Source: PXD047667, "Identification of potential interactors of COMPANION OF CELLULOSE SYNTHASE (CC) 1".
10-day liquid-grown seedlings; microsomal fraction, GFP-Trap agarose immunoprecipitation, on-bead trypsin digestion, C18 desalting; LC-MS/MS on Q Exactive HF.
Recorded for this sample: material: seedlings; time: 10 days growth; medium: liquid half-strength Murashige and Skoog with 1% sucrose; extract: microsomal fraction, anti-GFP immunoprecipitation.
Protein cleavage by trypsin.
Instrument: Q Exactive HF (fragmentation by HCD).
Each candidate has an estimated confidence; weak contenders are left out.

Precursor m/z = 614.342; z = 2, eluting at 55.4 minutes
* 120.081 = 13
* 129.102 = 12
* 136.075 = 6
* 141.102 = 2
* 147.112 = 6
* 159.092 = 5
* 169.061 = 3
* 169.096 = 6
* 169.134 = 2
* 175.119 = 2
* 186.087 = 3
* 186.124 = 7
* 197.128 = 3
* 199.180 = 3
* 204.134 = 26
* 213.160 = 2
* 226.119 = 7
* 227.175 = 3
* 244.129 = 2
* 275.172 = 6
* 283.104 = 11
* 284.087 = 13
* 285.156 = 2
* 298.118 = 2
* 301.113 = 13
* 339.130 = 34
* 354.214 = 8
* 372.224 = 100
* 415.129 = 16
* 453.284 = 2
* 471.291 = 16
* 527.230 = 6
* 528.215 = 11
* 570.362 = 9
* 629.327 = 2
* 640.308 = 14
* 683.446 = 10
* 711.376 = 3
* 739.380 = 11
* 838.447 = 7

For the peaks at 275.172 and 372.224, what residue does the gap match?
The two peaks differ by 97.052; this matches proline (P), residue mass 97.053.

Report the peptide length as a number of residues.
Its length is 12 residues.

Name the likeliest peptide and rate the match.
QGDMLLVVPAGK (99%)

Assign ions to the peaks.
y1-H2O: 129.10
PA-CO internal: 141.10
y1: 147.11
b2-NH3: 169.06
PA internal: 169.10
VP-CO internal: 169.13
b2: 186.09
y2-H2O: 186.12
VP internal: 197.13
LL-CO internal: 199.18
y2: 204.13
LV internal: 213.16
PAG internal: 226.12
LL internal: 227.18
y3: 275.17
b3-H2O: 283.10
b3-NH3: 284.09
b3: 301.11
y4-H2O: 354.21
y4: 372.22
b4-NH3: 415.13
y5: 471.29
b5-H2O: 527.23
b5-NH3: 528.22
y6: 570.36
b6-H2O: 640.31
y7: 683.45
b7-H2O: 739.38
b8-H2O: 838.45

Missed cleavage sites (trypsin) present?
Missed sites: 0.

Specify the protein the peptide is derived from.
Protein DUF642 L-GALACTONO-1,4-LACTONE-RESPONSIVE GENE 2 (DGR2, Q94F20), residues 74 to 85 (shared; other genes: 3).